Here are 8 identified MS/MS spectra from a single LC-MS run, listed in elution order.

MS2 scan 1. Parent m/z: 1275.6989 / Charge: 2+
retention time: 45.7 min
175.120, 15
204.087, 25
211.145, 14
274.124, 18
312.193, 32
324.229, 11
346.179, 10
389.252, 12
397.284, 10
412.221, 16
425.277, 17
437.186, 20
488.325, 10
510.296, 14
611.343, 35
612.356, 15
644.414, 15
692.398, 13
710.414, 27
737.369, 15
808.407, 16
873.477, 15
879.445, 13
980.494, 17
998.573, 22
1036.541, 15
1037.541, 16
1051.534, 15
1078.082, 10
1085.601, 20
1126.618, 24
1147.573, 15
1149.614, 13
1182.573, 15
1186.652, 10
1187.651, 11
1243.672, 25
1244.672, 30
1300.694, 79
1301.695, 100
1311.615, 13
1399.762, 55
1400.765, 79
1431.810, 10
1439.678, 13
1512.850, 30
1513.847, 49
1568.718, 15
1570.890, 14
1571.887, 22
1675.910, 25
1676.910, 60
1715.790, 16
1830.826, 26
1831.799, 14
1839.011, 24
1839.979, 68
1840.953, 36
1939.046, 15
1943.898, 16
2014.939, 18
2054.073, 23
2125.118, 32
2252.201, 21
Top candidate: TPLIADVYYIVGGTSPQEGVVITR at M+2
Match confidence: very strong
From protein: N-acylethanolamine-hydrolyzing acid amidase (NAAA, F7ABU3)
Neutral mass: 2549.383 Da (M+2 peak)
Fragment ions: 175.120 is y1+ | 312.193 is b3+ | 324.229 is internal PLI | 389.252 is y3+ | 397.284 is a4+ | 425.277 is b4+ | 488.325 is y4+ | 510.296 is internal PLIAD | 611.343 is b6+ | 644.414 is y6+ | 692.398 is b7-H2O+ | 710.414 is b7+ | 873.477 is b8+ | 998.573 is y9+ | 1036.541 is b9+ | 1037.541 is b9+ iso1 | 1085.601 is y10+ | 1186.652 is y11+ | 1187.651 is y11+ iso1 | 1243.672 is y12+ | 1244.672 is y12+ iso1 | 1300.694 is y13+ | 1301.695 is y13+ iso1 | 1399.762 is y14+ | 1400.765 is y14+ iso1 | 1512.850 is y15+ | 1513.847 is y15+ iso1 | 1675.910 is y16+ | 1676.910 is y16+ iso1

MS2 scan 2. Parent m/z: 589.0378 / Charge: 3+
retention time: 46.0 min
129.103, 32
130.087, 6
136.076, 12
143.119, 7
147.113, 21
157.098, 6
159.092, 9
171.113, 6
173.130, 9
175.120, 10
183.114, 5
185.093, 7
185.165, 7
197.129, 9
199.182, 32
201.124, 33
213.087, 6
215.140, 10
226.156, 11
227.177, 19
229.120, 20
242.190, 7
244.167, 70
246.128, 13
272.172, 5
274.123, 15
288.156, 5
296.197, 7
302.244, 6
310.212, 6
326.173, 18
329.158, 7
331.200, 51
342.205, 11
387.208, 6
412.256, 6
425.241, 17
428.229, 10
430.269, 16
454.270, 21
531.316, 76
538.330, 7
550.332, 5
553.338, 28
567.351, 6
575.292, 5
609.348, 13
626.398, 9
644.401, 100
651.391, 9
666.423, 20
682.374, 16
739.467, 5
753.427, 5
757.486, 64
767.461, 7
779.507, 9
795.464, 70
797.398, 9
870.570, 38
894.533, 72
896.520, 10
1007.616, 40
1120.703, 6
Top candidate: DLLKPDLVLLLTVSPK at M+1
Match confidence: very strong
From protein: UMP-CMP kinase 2, mitochondrial (CMPK2, F6PQ62)
Neutral mass: 1764.092 Da (M+1 peak)
Fragment ions: 129.103 is y1-H2O+ | 130.087 is y1-NH3+ | 147.113 is y1+ | 157.098 is y3-H2O++ | 185.093 is internal SP | 197.129 is internal LT-H2O | 199.182 is internal LL-CO | 201.124 is a2+ | 213.087 is internal PD | 215.140 is internal LT | 226.156 is y2-H2O+ | 227.177 is internal LL | 229.120 is b2+ | 242.190 is internal LK | 244.167 is y2+ | 288.156 is internal TVS | 326.173 is internal PDL | 331.200 is y3+ | 342.205 is b3+ | 412.256 is y4-H2O+ | 425.241 is internal PDLV | 430.269 is y4+ | 454.270 is internal LKPD | 531.316 is y5+ | 550.332 is b5-NH3+ | 567.351 is b5+ | 644.401 is y6+ | 682.374 is b6+ | 757.486 is y7+ | 795.464 is b7+ | 870.570 is y8+ | 894.533 is b8+ | 1007.616 is b9+ | 1120.703 is b10+

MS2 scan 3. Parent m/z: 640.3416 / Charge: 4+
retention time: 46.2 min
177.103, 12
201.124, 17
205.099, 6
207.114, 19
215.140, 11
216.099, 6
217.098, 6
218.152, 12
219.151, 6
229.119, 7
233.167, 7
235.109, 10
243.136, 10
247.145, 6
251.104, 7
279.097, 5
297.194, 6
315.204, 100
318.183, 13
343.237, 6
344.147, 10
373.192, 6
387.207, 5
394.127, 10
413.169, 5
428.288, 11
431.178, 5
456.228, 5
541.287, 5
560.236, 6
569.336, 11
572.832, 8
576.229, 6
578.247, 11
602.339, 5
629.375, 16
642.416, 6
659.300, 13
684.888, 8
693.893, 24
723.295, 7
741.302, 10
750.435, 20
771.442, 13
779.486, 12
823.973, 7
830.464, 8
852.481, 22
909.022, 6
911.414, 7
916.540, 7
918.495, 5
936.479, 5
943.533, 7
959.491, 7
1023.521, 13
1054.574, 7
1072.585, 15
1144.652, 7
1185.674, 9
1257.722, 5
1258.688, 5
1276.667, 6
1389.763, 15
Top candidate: FSLDDYLGFLELDLHHTIIPAK at M+1
Match confidence: very strong
From protein: Myoferlin (MYOF, A0A9L0RZW6)
Neutral mass: 2557.337 Da (M+1 peak)
Fragment ions: 177.103 is internal GF-CO | 201.124 is y2-NH3+ | 205.099 is internal GF | 207.114 is a2+ | 215.140 is internal TI | 217.098 is b2-H2O+ | 218.152 is y2+ | 229.119 is internal LD | 235.109 is b2+ | 243.136 is internal LE | 251.104 is internal DY-CO | 279.097 is internal DY | 297.194 is y3-H2O+ | 315.204 is y3+ | 318.183 is internal LGF | 344.147 is internal LDD | 394.127 is internal DDY | 428.288 is y4+ | 431.178 is internal SLDD | 560.236 is b5-H2O+ | 572.832 is y10++ | 578.247 is b5+ | 629.375 is y11++ | 642.416 is y6+ | 684.888 is y12-H2O++ | 693.893 is y12++ | 723.295 is b6-H2O+ | 741.302 is b6+ | 750.435 is y13++ | 779.486 is y7+ | 823.973 is y14++ | 852.481 is y15++ | 909.022 is y16++ | 911.414 is b8+ | 916.540 is y8+ | 1144.652 is y10+ | 1257.722 is y11+

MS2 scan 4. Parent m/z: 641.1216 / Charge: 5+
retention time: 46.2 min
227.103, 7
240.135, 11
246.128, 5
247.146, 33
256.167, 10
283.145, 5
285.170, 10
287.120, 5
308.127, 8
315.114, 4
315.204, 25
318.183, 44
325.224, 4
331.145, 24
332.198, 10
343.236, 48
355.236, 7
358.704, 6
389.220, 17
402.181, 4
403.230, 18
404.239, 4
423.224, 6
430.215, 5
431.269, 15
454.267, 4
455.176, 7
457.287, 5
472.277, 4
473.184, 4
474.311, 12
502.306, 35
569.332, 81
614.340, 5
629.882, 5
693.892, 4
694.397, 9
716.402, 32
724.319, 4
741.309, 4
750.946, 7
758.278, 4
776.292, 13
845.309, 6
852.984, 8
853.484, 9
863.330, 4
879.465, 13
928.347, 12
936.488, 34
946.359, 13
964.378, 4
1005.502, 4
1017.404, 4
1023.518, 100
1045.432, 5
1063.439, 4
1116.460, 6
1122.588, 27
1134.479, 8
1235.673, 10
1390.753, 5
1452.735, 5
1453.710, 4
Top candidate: VFALAPGC(cam)GTTSDSTVALGC(cam)LVSGYFPEPVK at M+1
Match confidence: strong
Neutral mass: 3200.572 Da (M+1 peak)
Fragment ions: 227.103 is internal PE | 247.146 is b2+ | 256.167 is internal ALA | 285.170 is y5++ | 308.127 is internal SGY | 315.114 is internal PGC(cam) | 318.183 is b3+ | 325.224 is y3-H2O+ | 331.145 is internal LGC(cam) | 332.198 is internal FAL | 343.236 is y3+ | 358.704 is y6++ | 402.181 is internal ALGC(cam) | 423.224 is internal PEPV | 430.215 is internal GC(cam)LV | 431.269 is b4+ | 454.267 is y4-H2O+ | 472.277 is y4+ | 473.184 is internal PGC(cam)GT | 474.311 is a5+ | 502.306 is b5+ | 569.332 is y5+ | 716.402 is y6+ | 879.465 is y7+ | 936.488 is y8+ | 1005.502 is y9-H2O+ | 1023.518 is y9+ | 1122.588 is y10+ | 1235.673 is y11+ | 1452.735 is y13+

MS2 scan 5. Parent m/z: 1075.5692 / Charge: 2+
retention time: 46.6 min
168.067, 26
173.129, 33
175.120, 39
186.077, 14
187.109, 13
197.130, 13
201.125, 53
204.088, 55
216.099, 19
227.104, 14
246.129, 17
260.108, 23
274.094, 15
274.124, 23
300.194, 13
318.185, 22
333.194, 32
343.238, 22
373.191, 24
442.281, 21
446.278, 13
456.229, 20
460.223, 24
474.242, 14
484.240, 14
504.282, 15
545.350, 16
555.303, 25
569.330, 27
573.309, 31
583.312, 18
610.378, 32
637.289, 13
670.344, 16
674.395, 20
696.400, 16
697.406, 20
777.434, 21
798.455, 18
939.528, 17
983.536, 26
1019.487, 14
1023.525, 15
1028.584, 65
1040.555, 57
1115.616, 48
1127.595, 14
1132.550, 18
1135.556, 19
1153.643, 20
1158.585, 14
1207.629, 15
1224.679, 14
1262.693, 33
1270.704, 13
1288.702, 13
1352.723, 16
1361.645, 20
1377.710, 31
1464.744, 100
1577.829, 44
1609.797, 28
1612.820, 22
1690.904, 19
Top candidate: TVVC(cam)LISDFSPSGLEVIWK
Match confidence: very strong
Error: +5.1 ppm
Neutral mass: 2149.124 Da
Specificity: one end was not made by the enzyme
Fragment ions: 173.129 is a2+ | 201.125 is b2+ | 300.194 is b3+ | 333.194 is y2+ | 373.191 is internal VC(cam)L | 446.278 is y3+ | 460.223 is b4+ | 474.242 is internal C(cam)LIS | 484.240 is internal PSGLE | 545.350 is y4+ | 555.303 is b5-H2O+ | 573.309 is b5+ | 583.312 is internal PSGLEV | 674.395 is y5+ | 1028.584 is y9+ | 1115.616 is y10+ | 1262.693 is y11+ | 1377.710 is y12+ | 1464.744 is y13+ | 1577.829 is y14+ | 1690.904 is y15+

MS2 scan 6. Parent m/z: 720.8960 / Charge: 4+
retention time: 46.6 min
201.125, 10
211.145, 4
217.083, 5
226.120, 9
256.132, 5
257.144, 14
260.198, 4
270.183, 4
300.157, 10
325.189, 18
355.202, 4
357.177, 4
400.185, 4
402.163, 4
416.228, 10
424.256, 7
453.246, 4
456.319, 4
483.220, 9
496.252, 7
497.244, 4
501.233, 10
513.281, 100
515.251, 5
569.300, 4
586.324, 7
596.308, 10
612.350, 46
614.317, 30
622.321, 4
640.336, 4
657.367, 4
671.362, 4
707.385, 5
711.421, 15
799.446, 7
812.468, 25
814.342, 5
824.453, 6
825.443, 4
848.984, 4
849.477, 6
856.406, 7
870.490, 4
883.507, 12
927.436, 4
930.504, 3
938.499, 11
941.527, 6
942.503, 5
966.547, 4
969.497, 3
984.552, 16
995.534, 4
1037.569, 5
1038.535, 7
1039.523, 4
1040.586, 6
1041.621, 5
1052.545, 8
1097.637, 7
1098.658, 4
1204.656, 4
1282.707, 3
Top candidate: VGSAADIPINVSETDLSLLTATVVPPSGR at M+1
Match confidence: strong
From protein: Filamin A (FLNA, F7BH02)
Neutral mass: 2879.555 Da (M+1 peak)
Fragment ions: 201.125 is internal LS | 211.145 is internal IP | 217.083 is internal SE | 226.120 is b3-H2O+ | 257.144 is y5++ | 300.157 is internal ADI | 325.189 is internal PIN | 416.228 is y4+ | 424.256 is internal PINV | 483.220 is b6-H2O+ | 496.252 is y5-NH3+ | 501.233 is b6+ | 513.281 is y5+ | 586.324 is a7+ | 596.308 is b7-H2O+ | 612.350 is y6+ | 614.317 is b7+ | 640.336 is internal PINVSE | 711.421 is y7+ | 812.468 is y8+ | 824.453 is b9+ | 883.507 is y9+ | 938.499 is b10+ | 966.547 is y10-H2O+ | 984.552 is y10+ | 1037.569 is b11+ | 1097.637 is y11+

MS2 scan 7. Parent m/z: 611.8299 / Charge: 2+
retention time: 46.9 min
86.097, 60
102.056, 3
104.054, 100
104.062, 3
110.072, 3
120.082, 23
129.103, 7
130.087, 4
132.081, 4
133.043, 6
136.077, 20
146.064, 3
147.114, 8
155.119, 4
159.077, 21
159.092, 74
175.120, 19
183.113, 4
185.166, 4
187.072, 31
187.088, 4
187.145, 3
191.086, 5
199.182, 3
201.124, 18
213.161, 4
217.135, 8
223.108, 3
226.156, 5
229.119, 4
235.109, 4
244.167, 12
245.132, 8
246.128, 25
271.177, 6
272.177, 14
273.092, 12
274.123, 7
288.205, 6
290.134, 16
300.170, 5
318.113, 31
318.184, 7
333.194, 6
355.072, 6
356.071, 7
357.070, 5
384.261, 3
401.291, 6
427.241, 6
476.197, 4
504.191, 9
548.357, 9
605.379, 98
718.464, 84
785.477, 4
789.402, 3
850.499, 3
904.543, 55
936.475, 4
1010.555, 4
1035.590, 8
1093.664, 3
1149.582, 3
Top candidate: DAMWIGFILR at M+1
Match confidence: very strong
Neutral mass: 1221.645 Da (M+1 peak)
Fragment ions: 86.097 is imm. L/I | 104.054 is imm. M | 120.082 is imm. F | 159.077 is a2+ | 159.092 is imm. W | 175.120 is y1+ | 187.072 is b2+ | 271.177 is y2-NH3+ | 272.177 is internal WI-CO | 288.205 is y2+ | 300.170 is internal WI | 318.113 is b3+ | 318.184 is internal IGF | 384.261 is y3-NH3+ | 401.291 is y3+ | 476.197 is a4+ | 504.191 is b4+ | 548.357 is y4+ | 605.379 is y5+ | 718.464 is y6+ | 904.543 is y7+ | 1035.590 is y8+

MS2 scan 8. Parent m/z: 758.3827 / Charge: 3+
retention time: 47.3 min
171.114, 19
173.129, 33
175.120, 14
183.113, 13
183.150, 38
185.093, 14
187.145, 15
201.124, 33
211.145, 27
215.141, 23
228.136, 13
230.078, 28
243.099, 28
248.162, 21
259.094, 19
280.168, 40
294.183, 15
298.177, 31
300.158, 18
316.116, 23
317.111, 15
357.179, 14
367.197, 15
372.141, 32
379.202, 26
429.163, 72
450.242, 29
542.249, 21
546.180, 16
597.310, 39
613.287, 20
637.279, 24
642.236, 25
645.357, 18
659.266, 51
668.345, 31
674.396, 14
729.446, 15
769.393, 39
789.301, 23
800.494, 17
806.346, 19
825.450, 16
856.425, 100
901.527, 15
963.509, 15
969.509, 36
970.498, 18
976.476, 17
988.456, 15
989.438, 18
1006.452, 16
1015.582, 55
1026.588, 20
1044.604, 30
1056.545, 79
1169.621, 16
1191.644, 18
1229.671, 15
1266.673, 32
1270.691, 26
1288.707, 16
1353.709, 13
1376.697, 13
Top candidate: NDSDNIFLSPLSISTAFAMTK at M+1
Match confidence: very strong
From protein: Antithrombin-III (SERPINC1, A0A9L0S3J2)
Neutral mass: 2272.126 Da (M+1 peak)
Fragment ions: 173.129 is internal LS-CO | 183.113 is internal LS-H2O | 183.150 is internal PL-CO | 185.093 is internal SP | 201.124 is internal LS | 211.145 is internal PL | 228.136 is internal NI | 230.078 is b2+ | 248.162 is y2+ | 280.168 is internal LSP-H2O | 298.177 is internal LSP | 317.111 is b3+ | 379.202 is y3+ | 450.242 is y4+ | 546.180 is b5+ | 597.310 is y5+ | 642.236 is b6-NH3+ | 659.266 is b6+ | 668.345 is y6+ | 769.393 is y7+ | 789.301 is b7-NH3+ | 856.425 is y8+ | 969.509 is y9+ | 1006.452 is b9+ | 1056.545 is y10+ | 1169.621 is y11+ | 1266.673 is y12+ | 1353.709 is y13+

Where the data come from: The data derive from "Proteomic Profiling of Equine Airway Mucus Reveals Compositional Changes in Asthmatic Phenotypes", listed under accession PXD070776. This one is from Equus caballus. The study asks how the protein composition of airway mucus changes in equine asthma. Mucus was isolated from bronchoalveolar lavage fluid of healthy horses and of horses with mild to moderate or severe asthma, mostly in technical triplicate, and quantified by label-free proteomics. The sample: material: airway mucus from bronchoalveolar lavage fluid; extract: Alcian Blue precipitated mucus pellet, FASP tryptic digest. Enzyme: trypsin. Mass spectrometer Q Exactive HF, fragmentation HCD.